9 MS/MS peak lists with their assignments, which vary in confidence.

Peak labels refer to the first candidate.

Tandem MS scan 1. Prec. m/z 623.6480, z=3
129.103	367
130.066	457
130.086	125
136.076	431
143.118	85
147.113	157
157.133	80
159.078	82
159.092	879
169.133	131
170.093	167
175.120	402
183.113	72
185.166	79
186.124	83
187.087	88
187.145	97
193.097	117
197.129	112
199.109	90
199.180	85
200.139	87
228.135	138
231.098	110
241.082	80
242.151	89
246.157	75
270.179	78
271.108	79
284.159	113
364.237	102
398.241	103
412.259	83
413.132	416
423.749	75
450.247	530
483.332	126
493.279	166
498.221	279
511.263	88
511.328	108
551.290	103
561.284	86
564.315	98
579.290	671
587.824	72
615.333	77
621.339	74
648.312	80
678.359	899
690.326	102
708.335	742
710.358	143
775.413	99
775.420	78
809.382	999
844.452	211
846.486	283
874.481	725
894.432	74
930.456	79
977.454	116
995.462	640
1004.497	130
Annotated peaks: 809.382 -> y7; 678.359 -> b7; 159.092 -> W immonium; 708.335 -> y6; 874.481 -> b9; 579.290 -> y5; 995.462 -> y8; 450.247 -> y4; 175.120 -> y1; 846.486 -> a9; 493.279 -> b4; 710.358 -> b13(2+); 169.133 -> PV-CO internal; 977.454 -> y8-H2O; 197.129 -> PV internal; 231.098 -> TE internal; 364.237 -> b3; 690.326 -> y6-H2O; 775.413 -> b8; 564.315 -> b5; 561.284 -> y5-H2O; 199.180 -> a2; 246.157 -> y2; 621.339 -> b6
Suggested sequence: LIHEAGGPVWTEEGFAR 0.99

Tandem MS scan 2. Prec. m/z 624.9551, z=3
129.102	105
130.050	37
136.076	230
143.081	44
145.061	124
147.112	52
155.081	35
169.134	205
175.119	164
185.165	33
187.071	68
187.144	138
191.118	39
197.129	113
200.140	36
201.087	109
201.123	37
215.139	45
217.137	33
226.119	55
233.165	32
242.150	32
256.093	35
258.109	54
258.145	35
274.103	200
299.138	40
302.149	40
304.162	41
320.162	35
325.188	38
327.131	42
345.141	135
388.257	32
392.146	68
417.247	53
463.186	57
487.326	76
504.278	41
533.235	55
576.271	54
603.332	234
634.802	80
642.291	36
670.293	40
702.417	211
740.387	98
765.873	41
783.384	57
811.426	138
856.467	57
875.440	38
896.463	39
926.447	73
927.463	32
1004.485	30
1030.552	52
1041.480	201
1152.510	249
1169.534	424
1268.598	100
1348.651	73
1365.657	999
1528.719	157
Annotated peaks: 1365.657 -> y11; 1169.534 -> y9; 1152.510 -> y9-NH3; 603.332 -> y4; 136.076 -> Y immonium; 169.134 -> PV-CO internal; 1041.480 -> y8; 274.103 -> b3; 175.119 -> y1; 1528.719 -> y12; 811.426 -> y6; 345.141 -> b4; 145.061 -> b2; 197.129 -> PV internal; 201.087 -> EA internal; 1268.598 -> y10; 740.387 -> y5; 634.802 -> y10(2+); 926.447 -> y7; 187.071 -> GE internal; 576.271 -> y9-H2O(2+); 258.109 -> GEA internal; 417.247 -> y3; 327.131 -> b4-H2O; 304.162 -> y2; 325.188 -> PVQ internal; 256.093 -> b3-H2O; 927.463 -> y7+i
Suggested sequence: SGEAYPVQDDAHWLER 0.99

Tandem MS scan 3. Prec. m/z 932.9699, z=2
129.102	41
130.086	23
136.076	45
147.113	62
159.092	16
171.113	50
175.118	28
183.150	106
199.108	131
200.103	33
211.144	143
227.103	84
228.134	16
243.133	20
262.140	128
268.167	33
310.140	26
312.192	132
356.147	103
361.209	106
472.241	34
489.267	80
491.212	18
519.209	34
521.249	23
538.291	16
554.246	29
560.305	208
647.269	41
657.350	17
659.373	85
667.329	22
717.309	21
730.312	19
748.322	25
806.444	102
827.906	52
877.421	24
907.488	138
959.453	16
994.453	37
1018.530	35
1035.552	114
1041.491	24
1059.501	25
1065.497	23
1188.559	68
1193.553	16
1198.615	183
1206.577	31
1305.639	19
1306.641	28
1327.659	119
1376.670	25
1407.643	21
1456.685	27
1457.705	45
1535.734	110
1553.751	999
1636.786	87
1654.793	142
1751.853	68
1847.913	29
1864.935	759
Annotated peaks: 1553.751 -> y13; 1864.935 -> prec; 560.305 -> y5; 1198.615 -> y10; 211.144 -> b2; 1654.793 -> y14; 907.488 -> y8; 312.192 -> b3; 199.108 -> PT internal; 262.140 -> y2; 1327.659 -> y11; 1035.552 -> y9; 1535.734 -> y13-H2O; 183.150 -> a2; 361.209 -> y3; 356.147 -> PEE internal; 806.444 -> y7; 1636.786 -> y14-H2O; 659.373 -> y6; 227.103 -> PE internal; 489.267 -> y4; 1188.559 -> b10-H2O; 1751.853 -> y15; 147.113 -> y1; 827.906 -> y14(2+); 171.113 -> VA internal; 1457.705 -> y12+i; 136.076 -> Y immonium; 647.269 -> PEEYQ internal; 129.102 -> y1-H2O; 1018.530 -> y9-NH3; 519.209 -> PEEY internal; 472.241 -> y4-NH3; 200.103 -> AQ internal; 1206.577 -> b10; 554.246 -> PTPEE internal; 1306.641 -> b11+i; 1456.685 -> y12; 1376.670 -> b12; 1059.501 -> b9; 748.322 -> PEEYQT internal; 1041.491 -> b9-H2O; 130.086 -> y1-NH3; 667.329 -> b6; 717.309 -> PTPEEY internal; 1305.639 -> b11; 538.291 -> b5; 228.134 -> QV internal
Suggested sequence: LPTPEEYQTFVAQVDK 0.99

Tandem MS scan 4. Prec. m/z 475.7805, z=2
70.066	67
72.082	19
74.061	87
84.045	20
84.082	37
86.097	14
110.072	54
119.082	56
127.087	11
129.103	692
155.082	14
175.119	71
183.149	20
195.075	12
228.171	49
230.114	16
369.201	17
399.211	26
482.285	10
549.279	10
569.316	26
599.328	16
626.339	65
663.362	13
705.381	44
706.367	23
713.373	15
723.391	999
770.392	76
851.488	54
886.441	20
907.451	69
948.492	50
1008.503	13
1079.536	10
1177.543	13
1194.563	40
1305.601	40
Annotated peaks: 723.391 -> y7; 175.119 -> y1; 70.066 -> P immonium; 626.339 -> y6; 110.072 -> H immonium; 851.488 -> y8; 228.171 -> b2; 705.381 -> y7-H2O; 84.082 -> K-NH3 immonium; 569.316 -> y5; 706.367 -> y7-NH3; 72.082 -> V immonium; 369.201 -> y3; 86.097 -> L/I immonium; 155.082 -> PG internal; 127.087 -> PG-CO internal; 549.279 -> PGSLGH internal; 482.285 -> y4
Suggested sequence: VKPGSLGHR 0.99

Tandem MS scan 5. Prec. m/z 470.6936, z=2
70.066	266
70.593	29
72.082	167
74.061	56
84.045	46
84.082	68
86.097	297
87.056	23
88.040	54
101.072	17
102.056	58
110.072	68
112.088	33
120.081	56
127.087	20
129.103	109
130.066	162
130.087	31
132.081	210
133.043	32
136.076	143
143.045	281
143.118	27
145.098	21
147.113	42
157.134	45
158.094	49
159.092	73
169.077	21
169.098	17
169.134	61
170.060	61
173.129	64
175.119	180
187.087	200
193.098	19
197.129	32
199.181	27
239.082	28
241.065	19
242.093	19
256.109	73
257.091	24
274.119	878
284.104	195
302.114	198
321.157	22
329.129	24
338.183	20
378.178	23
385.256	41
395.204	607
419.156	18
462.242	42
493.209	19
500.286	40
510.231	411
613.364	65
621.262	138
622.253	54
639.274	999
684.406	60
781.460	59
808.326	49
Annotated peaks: 639.274 -> y5; 274.119 -> a2; 395.204 -> y3; 510.231 -> y4; 302.114 -> b2; 284.104 -> b2-H2O; 175.119 -> y1; 136.076 -> Y immonium; 621.262 -> y5-H2O; 159.092 -> W immonium; 102.056 -> E immonium; 622.253 -> y5-NH3; 88.040 -> a1; 158.094 -> y1-NH3; 808.326 -> y6-NH3; 84.045 -> E-H2O immonium; 112.088 -> R-NH3 immonium; 378.178 -> y3-NH3; 321.157 -> y2-NH3; 338.183 -> y2; 493.209 -> y4-NH3
Suggested sequence: DWEDGYR 0.95

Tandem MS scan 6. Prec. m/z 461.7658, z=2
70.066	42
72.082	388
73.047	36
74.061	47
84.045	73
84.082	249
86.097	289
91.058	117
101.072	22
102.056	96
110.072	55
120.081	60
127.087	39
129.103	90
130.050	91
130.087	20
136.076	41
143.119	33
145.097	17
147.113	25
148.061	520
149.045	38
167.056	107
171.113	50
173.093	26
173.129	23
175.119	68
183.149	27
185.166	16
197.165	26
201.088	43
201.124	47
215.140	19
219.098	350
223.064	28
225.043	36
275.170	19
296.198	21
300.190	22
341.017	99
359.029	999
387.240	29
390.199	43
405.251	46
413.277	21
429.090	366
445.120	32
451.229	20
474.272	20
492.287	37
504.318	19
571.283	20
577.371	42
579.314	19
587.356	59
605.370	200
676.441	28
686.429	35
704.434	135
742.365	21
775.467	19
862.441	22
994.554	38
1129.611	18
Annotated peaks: 148.061 -> y1; 72.082 -> V immonium; 219.098 -> y2; 86.097 -> L/I immonium; 84.082 -> K-NH3 immonium; 605.370 -> b5; 704.434 -> b6; 102.056 -> E immonium; 130.050 -> y1-H2O; 84.045 -> E-H2O immonium; 587.356 -> b5-H2O; 171.113 -> VA internal; 201.124 -> IS internal; 405.251 -> b3; 201.088 -> y2-H2O; 577.371 -> a5; 136.076 -> Y immonium; 492.287 -> b4; 686.429 -> b6-H2O; 143.119 -> VA-CO internal; 387.240 -> b3-H2O; 676.441 -> a6; 173.129 -> IS-CO internal; 300.190 -> SIV internal; 413.277 -> ISIV internal; 474.272 -> b4-H2O; 775.467 -> b7
Suggested sequence: KYISIVAE 0.90

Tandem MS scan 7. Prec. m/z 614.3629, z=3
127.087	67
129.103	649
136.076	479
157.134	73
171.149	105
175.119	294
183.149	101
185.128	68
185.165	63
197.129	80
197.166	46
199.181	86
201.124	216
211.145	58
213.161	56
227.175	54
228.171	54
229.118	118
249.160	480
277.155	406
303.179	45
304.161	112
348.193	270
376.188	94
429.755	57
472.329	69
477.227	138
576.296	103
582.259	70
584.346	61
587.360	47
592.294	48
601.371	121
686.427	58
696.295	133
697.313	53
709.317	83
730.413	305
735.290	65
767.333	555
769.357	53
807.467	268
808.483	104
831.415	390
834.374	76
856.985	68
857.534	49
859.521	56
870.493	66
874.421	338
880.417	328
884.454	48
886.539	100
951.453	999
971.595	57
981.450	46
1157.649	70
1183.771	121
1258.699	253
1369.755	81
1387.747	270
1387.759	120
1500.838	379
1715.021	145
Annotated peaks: no ion series assigned
Suggested sequence: no reliable match

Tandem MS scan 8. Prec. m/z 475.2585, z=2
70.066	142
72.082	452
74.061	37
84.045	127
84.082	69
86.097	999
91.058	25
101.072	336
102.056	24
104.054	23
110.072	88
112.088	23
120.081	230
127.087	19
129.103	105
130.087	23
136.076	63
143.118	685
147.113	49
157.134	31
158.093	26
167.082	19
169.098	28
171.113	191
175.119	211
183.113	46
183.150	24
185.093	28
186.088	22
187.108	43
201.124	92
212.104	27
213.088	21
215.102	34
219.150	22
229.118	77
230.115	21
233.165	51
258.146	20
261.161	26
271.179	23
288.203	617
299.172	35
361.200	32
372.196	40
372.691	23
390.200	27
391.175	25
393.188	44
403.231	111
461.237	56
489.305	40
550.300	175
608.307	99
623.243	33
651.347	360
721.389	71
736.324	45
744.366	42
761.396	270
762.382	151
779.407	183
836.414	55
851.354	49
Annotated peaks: 86.097 -> L/I immonium; 143.118 -> a2; 288.203 -> y2; 651.347 -> y5; 101.072 -> Q immonium; 761.396 -> y6-H2O; 120.081 -> F immonium; 175.119 -> y1; 171.113 -> b2; 779.407 -> y6; 550.300 -> y4; 762.382 -> y6-NH3; 84.045 -> Q-NH3 immonium; 403.231 -> y3; 201.124 -> DL-CO internal; 229.118 -> DL internal; 74.061 -> T immonium; 299.172 -> b3; 212.104 -> QT-H2O internal; 158.093 -> y1-NH3; 112.088 -> R-NH3 immonium; 271.179 -> a3; 230.115 -> QT internal
Suggested sequence: GLQTFDLR 0.95

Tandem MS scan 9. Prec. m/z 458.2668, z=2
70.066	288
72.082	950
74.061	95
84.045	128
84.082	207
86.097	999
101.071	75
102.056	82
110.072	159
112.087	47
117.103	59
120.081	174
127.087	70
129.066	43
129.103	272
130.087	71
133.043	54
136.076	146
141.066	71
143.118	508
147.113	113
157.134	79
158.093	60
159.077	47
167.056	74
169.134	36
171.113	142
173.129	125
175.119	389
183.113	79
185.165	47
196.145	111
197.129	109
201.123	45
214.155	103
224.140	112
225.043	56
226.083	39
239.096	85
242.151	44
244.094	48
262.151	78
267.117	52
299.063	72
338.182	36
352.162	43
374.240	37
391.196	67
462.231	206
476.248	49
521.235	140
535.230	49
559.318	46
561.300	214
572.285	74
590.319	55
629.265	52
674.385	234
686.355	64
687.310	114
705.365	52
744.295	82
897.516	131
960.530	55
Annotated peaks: 86.097 -> L/I immonium; 72.082 -> V immonium; 143.118 -> VA-CO internal; 175.119 -> y1; 674.385 -> y6; 561.300 -> y5; 462.231 -> y4; 171.113 -> VA internal; 84.045 -> Q-NH3 immonium; 224.140 -> b2-H2O; 214.155 -> a2; 74.061 -> T immonium; 101.071 -> a1; 391.196 -> y3; 158.093 -> y1-NH3; 112.087 -> R-NH3 immonium; 242.151 -> b2
Suggested sequence: QLIVATDR 0.95

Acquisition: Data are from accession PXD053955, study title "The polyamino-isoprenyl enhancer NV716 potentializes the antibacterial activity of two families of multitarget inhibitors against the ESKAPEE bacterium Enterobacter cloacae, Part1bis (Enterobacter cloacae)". The analysed material came from Enterobacter cloacae. The peptides result from digestion with trypsin. The mass spectrometer used for acquisition was Q Exactive Plus. Charge deconvolution was applied to those fragments whose charge was readable.